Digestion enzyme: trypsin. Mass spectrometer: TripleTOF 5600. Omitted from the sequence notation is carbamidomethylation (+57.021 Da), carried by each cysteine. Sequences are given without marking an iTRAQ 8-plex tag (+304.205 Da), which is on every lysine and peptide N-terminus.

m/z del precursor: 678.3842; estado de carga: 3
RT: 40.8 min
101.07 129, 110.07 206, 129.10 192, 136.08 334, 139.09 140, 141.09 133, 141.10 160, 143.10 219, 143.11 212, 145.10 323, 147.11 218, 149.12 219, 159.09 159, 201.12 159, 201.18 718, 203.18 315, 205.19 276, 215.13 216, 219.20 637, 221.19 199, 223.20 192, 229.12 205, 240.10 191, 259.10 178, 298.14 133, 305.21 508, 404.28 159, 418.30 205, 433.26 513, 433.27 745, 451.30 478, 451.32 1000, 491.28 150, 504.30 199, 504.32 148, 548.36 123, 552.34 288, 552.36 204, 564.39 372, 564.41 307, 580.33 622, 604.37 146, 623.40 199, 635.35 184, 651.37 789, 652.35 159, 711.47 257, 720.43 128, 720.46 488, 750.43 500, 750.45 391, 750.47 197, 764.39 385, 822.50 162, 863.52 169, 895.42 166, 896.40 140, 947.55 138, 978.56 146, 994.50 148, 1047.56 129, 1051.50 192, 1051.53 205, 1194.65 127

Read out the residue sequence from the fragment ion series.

Precursor m/z 678.3842 at 3+ works out to 2032.131 Da neutral mass.

y ladder as read from the C-terminus, with water plus a proton (19.018) as the base:
y1 451.32: +432.30 = K(+304.21)
y2 564.41: +113.09 = L/I
y3 711.47: +147.06 = F
MH+ exceeds the last y ion by 1321.67, corresponding to a stretch that the mass alone does not identify

Beginning at a proton (1.007), read the b ions from the N-terminus:
b1 433.27: +432.26 = Q with the terminal +304.21
b2 580.33: +147.06 = F
b3 651.37: +71.04 = A
b4 750.45: +99.08 = V
b5 863.52: +113.07 = L/I
b6 978.56: +115.04 = D
b8 1194.65: +216.09 = tentatively D + T, or E + S, order unknown

Joining the ladders at b 1194.65 and y 711.47: 128.03 = Q

So far the sequence reads QFAVLD<gap 216.09>QFLK, with masses in place of the unread parts. L is written for L/I.

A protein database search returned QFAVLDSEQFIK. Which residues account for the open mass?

The gap of 216.09 is SE, calculated 216.075.
The whole peptide comes to 2032.145 Da, against 2032.131 measured.

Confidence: 0.99
Ion assignments: 451.32: y1; 564.41: y2; 711.47: y3; 433.27: b1; 580.33: b2; 651.37: b3; 750.45: b4; 863.52: b5; 978.56: b6; 1194.65: b8; 822.50: y4-NH3; 1047.56: b7-H2O; 552.34: a2; 101.07: immonium Q